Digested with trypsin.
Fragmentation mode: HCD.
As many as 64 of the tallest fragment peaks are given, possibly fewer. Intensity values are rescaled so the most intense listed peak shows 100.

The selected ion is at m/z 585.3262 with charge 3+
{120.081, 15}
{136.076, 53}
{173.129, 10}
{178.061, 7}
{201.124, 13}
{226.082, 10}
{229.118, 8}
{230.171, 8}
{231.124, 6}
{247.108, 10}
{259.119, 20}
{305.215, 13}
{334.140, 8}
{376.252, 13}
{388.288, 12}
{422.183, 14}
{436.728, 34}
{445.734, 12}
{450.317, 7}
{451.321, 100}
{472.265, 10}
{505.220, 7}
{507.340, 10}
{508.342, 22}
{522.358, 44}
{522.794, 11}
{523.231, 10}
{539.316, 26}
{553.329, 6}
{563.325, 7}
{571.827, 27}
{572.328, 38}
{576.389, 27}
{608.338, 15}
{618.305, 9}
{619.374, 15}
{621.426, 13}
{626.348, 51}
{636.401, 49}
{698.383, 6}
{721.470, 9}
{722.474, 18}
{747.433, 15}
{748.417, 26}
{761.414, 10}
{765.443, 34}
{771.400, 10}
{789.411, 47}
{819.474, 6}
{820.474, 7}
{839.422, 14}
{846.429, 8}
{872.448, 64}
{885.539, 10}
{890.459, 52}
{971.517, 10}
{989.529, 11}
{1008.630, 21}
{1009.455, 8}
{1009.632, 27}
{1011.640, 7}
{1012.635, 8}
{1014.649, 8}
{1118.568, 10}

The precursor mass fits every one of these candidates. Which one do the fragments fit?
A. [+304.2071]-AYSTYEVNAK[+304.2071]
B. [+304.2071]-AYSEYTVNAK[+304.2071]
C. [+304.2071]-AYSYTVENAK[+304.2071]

Final answer: C, [+304.2071]-AYSYTVENAK[+304.2071].

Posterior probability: 99%
Assignments: 136.076 is imm. Y, 173.129 is int. TV-CO, 201.124 is int. TV, 229.118 is int. VE, 305.215 is whole tag, 376.252 is b1, 451.321 is y1, 522.358 is y2, 539.316 is b2, 619.374 is y3-NH3, 626.348 is b3, 636.401 is y3, 747.433 is y4-H2O, 748.417 is y4-NH3, 761.414 is a4, 765.443 is y4, 771.400 is b4-H2O, 789.411 is b4, 872.448 is b5-H2O, 890.459 is b5, 971.517 is b6-H2O, 989.529 is b6, 1118.568 is b7